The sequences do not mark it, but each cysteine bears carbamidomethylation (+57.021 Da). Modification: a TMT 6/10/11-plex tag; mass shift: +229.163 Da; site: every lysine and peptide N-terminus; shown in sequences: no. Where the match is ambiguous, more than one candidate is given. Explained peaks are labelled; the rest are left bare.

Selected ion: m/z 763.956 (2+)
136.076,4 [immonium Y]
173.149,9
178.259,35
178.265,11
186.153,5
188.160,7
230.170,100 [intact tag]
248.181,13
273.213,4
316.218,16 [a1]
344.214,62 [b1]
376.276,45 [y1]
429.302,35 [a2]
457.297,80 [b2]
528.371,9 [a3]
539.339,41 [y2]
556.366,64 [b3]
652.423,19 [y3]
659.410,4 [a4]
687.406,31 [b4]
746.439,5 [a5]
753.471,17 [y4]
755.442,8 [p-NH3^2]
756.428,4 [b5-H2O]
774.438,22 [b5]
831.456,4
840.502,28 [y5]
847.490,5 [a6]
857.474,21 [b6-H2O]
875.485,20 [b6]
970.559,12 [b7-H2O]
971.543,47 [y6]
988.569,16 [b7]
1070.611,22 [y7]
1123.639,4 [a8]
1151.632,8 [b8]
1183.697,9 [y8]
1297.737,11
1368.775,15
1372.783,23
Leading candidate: NLVMSTLYK (0.99)
Modifications: only the fixed ones | Chemical formula: C64[13C]8H121N13[15N]2O18S | Monoisotopic mass: 1525.8944 Da | Bond coverage: 8 of 8 | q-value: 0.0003 | Measured neutral mass: 1525.897 Da | Residues the ladder does not order: none

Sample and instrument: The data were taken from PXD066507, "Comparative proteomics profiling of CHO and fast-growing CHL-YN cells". In terms of species, the sample is from Cricetulus griseus. The study compares the proteomes of antibody-producing Chinese hamster lung (CHL-YN) cells, antibody-producing CHO-K1 cells and Chinese hamster lung tissue. The aim is to find which features of the fast-growing CHL-YN host come from the tissue and which are unique to the cell line. Biological triplicates of each group were TMT10plex-labelled, pooled and fractionated into 24 fractions, so each run holds all groups. The protease used was trypsin. Spectra were acquired by HCD fragmentation; the instrument was Orbitrap Fusion Lumos.